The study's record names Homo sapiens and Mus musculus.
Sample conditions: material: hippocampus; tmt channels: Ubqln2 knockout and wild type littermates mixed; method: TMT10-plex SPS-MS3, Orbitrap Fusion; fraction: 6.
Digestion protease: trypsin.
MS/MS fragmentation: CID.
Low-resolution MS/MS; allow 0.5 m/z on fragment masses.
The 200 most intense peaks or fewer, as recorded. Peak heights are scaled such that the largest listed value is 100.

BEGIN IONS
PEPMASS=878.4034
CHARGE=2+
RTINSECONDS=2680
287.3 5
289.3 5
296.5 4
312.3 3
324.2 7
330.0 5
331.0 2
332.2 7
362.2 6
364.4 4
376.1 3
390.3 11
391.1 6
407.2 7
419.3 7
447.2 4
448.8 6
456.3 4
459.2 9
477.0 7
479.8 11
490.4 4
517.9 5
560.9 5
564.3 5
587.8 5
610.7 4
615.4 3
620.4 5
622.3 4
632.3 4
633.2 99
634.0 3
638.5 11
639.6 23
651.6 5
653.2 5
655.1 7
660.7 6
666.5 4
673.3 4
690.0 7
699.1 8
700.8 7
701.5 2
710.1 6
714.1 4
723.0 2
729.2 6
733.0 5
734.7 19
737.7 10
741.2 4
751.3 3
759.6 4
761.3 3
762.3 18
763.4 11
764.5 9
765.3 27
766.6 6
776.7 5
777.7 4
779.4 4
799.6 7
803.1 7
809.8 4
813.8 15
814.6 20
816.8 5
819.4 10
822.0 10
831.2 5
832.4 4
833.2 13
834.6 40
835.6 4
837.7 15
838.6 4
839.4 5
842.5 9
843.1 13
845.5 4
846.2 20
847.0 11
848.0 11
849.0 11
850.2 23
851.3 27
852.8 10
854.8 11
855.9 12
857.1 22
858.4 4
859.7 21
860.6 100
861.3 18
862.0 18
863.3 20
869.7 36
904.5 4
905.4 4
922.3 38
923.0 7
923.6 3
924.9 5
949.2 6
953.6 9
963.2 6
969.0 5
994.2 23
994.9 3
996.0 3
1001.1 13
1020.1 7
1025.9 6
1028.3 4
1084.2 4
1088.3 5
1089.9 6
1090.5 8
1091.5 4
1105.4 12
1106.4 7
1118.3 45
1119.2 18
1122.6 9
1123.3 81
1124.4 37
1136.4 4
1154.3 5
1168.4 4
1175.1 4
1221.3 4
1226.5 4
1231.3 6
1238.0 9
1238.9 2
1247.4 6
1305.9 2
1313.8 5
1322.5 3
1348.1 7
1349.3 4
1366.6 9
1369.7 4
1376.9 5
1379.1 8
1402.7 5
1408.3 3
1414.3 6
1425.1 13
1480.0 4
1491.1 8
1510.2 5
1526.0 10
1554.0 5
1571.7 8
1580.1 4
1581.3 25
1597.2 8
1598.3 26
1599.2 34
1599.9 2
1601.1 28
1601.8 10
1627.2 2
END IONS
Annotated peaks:
y8	834.6
y9	994.2
y10	1123.3
y12	1366.6
b1	390.3
b3	633.2
b4	762.3
b5	922.3
b7	1118.3
y10-H2O	1105.4
b6-H2O	1001.1
b10-NH3	1408.3
parent-H2O 2+	869.7
b3 iso1	634.0
b4 iso1	763.4
y8 iso1	835.6
b7 iso1	1119.2
y10 iso1	1124.4
Best candidate: [TMT6plex]-C[Carbamidomethyl]QDEC[Carbamidomethyl]PVGSYGVR
Posterior probability: 0.99
Calculated monoisotopic mass: 1754.7919 Da
Mass error: +0.2 ppm
Explained intensity: 29%
Cleavages seen: 5 of 12
Precursor neutral mass: 1754.792 Da